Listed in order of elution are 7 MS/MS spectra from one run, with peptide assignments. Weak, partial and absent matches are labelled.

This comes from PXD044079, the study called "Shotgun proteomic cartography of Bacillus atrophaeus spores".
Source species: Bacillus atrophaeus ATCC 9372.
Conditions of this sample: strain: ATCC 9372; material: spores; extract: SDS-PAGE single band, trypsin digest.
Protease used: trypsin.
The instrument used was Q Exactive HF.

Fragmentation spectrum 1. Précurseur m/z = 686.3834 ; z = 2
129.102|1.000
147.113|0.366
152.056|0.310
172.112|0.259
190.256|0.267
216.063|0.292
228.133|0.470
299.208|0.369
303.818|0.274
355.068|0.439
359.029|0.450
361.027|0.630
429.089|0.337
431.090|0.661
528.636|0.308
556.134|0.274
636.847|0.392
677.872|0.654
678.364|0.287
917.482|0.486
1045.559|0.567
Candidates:
- VAGVKDANKENVK (prob. 0.90)
PTMs: none
Precursor error: +0.3 ppm
Intensity explained: 38%
Identified fragments: y1 147.113, y9 1045.559, y12++ 636.847, b3 228.133, y1-H2O 129.102, precursor-NH3++ 677.872

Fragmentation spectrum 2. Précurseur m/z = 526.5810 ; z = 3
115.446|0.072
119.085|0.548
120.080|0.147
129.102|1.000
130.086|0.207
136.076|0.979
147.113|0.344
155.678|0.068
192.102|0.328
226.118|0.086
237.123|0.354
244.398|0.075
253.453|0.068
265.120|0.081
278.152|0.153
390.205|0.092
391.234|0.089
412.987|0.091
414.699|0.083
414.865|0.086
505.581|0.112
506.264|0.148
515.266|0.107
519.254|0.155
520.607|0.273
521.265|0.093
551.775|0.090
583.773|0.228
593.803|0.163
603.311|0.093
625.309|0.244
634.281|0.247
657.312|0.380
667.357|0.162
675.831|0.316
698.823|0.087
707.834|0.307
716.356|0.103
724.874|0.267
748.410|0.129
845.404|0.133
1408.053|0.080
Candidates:
- YTFKEM(ox)KDETNR (prob. 0.99)
PTMs: oxidation on M6
Precursor error: +1.3 ppm
Intensity explained: 40%
Identified fragments: y3 390.205, y4 519.254, y5 634.281, y9++ 583.773, y10++ 657.312, y11++ 707.834, b2 265.120, y9-CH4SO++ 551.775, y10-CH4SO++ 625.309, y11-H2O++ 698.823, a2 237.123, TFKE internal 506.264, imm F 120.080, imm Y 136.076

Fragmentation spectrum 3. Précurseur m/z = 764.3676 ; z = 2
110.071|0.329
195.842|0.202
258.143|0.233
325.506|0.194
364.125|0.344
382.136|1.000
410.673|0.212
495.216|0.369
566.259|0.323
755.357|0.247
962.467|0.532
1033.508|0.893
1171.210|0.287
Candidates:
- EDHIAGEITSAEQK (prob. 0.60)
Identified fragments: y9 962.467, y10 1033.508, b3 382.136, b4 495.216, b5 566.259, y2-NH3 258.143, b3-H2O 364.125, precursor-H2O++ 755.357, imm H 110.071

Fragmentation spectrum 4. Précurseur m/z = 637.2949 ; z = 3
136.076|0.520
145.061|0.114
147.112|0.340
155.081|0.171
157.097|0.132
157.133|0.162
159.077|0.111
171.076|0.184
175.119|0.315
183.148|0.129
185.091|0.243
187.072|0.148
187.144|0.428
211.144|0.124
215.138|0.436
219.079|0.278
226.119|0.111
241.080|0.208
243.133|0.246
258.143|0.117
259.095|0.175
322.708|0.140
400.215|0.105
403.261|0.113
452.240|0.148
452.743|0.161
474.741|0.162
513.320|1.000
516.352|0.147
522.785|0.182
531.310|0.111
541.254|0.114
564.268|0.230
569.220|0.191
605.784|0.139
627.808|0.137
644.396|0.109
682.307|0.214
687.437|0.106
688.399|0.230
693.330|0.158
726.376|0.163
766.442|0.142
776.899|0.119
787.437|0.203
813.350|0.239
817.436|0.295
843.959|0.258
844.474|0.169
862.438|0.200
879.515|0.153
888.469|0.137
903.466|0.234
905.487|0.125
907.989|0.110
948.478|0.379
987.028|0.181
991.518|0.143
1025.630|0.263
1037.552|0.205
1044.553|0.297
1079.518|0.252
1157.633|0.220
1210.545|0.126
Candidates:
- QAEEELMMMEGDLKQK (prob. 0.99)
PTMs: none
Precursor error: -0.1 ppm
Intensity explained: 23%
Identified fragments: y1 147.112, y3 403.261, y4 516.352, y6 688.399, y7 817.436, y8 948.478, y8++ 474.741, y9 1079.518, y10 1210.545, y10++ 605.784, y2-NH3 258.143, y7-H2O++ 400.215, b5-H2O 569.220, b6-H2O 682.307, b7-H2O 813.350

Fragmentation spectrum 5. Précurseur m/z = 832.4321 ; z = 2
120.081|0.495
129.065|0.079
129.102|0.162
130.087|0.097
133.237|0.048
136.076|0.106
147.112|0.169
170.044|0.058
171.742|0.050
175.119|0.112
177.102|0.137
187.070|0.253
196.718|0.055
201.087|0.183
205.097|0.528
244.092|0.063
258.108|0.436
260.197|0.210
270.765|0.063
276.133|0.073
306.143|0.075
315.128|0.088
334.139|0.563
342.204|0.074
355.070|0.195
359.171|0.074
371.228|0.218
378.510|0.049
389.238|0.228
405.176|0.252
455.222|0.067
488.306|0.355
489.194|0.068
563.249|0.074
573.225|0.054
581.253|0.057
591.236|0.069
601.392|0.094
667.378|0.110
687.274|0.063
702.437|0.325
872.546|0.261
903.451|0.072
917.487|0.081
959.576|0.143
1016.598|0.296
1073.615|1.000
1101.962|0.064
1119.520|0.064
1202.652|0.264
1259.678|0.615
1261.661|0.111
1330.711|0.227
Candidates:
- FGEAGEGGSGITIVELK (prob. 0.99)
PTMs: none
Precursor error: +1.9 ppm
Intensity explained: 84%
Identified fragments: y1 147.112, y2 260.197, y3 389.238, y4 488.306, y5 601.392, y6 702.437, y8 872.546, y9 959.576, y10 1016.598, y11 1073.615, y12 1202.652, y13 1259.678, y14 1330.711, b2 205.097, b3 334.139, b4 405.176, b6 591.236, y1-H2O 129.102, y1-NH3 130.087, y3-H2O 371.228, b6-H2O 573.225, b8-H2O 687.274, a2 177.102, a3 306.143, a6 563.249, AG internal 129.065, GE internal 187.070, EA internal 201.087, GEG internal 244.092, GEA internal 258.108, GEAG internal 315.128, IVE internal 342.204, imm F 120.081

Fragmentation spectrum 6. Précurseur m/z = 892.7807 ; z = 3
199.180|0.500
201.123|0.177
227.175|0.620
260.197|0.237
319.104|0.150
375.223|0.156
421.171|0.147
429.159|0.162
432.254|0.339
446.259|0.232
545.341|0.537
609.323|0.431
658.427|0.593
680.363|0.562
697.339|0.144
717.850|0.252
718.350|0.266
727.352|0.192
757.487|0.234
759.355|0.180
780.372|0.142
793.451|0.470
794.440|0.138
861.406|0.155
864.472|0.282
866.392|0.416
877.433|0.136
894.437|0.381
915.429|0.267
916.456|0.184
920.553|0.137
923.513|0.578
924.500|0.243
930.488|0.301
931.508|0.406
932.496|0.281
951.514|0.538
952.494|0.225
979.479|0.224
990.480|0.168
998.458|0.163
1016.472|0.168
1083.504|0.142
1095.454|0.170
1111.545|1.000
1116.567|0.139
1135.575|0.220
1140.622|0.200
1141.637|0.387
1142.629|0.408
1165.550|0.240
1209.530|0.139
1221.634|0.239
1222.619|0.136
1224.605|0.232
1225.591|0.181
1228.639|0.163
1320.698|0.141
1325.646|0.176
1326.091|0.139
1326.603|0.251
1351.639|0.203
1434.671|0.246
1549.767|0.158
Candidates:
- ILIFGHQNPDTDTIC(cam)SAIAYADLK (prob. 0.99)
PTMs: carbamidomethylation on C15
Precursor error: -2.3 ppm
Intensity explained: 45%
Identified fragments: y2 260.197, y3 375.223, y4 446.259, y5 609.323, y6 680.363, y7 793.451, y8 864.472, y9 951.514, y10 1111.545, y11 1224.605, y16++ 877.433, y18++ 998.458, y22++ 1225.591, b2 227.175, b8 923.513, b10 1135.575, b12 1351.639, b13-H2O++ 717.850, b13-NH3++ 718.350, b18-NH3++ 990.480, a2 199.180, C(cam)SA internal 319.104, AYAD internal 421.171, PDTD internal 429.159

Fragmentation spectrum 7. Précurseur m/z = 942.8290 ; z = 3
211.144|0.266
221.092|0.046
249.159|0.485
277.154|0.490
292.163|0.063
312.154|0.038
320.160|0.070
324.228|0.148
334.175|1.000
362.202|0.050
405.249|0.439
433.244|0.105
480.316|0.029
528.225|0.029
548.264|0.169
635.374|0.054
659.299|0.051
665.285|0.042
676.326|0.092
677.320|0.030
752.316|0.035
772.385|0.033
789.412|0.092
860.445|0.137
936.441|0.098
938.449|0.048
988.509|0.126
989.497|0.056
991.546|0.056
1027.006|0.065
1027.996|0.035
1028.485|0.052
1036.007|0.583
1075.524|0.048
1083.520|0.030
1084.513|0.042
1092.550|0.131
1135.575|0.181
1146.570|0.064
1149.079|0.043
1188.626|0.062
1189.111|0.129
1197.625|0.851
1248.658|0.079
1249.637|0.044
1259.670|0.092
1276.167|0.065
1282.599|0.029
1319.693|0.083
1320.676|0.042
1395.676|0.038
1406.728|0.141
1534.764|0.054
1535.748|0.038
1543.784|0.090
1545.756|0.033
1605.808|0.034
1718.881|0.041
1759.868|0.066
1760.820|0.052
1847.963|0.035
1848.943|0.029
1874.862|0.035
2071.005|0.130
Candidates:
- IYGVPLLPVDSEHSAIFQALQGEQSK (prob. 0.99)
PTMs: none
Precursor error: +1.8 ppm
Intensity explained: 82%
Identified fragments: y3 362.202, y5 548.264, y6 676.326, y7 789.412, y8 860.445, y9 988.509, y10 1135.575, y11 1248.658, y12 1319.693, y13 1406.728, y14 1543.784, y16 1759.868, y19 2071.005, y19++ 1036.007, y20++ 1092.550, y21++ 1149.079, y22++ 1197.625, b2 277.154, b3 334.175, b4 433.244, y6-NH3 659.299, y19-H2O++ 1027.006, y22-NH3++ 1189.111, a2 249.159, a4 405.249, PL internal 211.144, YG internal 221.092, PVD internal 312.154, YGV internal 320.160, PLL internal 324.228, PVDSE internal 528.225, PLLPVD internal 635.374, PVDSEH internal 665.285